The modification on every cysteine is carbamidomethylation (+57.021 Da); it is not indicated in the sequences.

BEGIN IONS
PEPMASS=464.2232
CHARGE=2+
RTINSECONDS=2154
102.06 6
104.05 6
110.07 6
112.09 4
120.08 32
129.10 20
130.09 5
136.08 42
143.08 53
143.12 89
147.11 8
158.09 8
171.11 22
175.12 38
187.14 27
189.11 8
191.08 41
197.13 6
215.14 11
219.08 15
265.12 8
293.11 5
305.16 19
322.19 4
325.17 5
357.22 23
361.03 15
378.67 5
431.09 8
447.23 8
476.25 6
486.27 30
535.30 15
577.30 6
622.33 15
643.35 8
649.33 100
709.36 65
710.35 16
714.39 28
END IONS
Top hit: SMSSGGVFR, 99%
Formula: C38H62N12O13S
Theoretical neutral mass: 926.4280 Da
Intensity explained: 31%
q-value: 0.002
Order not shown by the fragments: S1-M2, G5-V7
Peak labels: imm. M = 104.05, imm. R-NH3 = 112.09, imm. F = 120.08, y1-NH3 = 158.09, y1 = 175.12, a2 = 191.08, b2 = 219.08, y2-NH3 = 305.16, y2 = 322.19, y5 = 535.30, y6 = 622.33, y7 = 709.36

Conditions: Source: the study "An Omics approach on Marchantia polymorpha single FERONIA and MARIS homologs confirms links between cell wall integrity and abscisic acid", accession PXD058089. This sample is of Marchantia polymorpha origin. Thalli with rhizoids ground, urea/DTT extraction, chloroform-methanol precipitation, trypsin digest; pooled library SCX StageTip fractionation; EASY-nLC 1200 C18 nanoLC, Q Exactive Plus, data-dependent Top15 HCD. Experimental condition: run type: fraction series; material: thallus with rhizoids; pooled conditions: Tak-1, Tak-2, Mpfer-1, Mpmri-1; extract: strong cation exchange fractionation; fraction: SCX fraction 8. Enzyme: trypsin. Recorded with HCD fragmentation (instrument: Q Exactive Plus).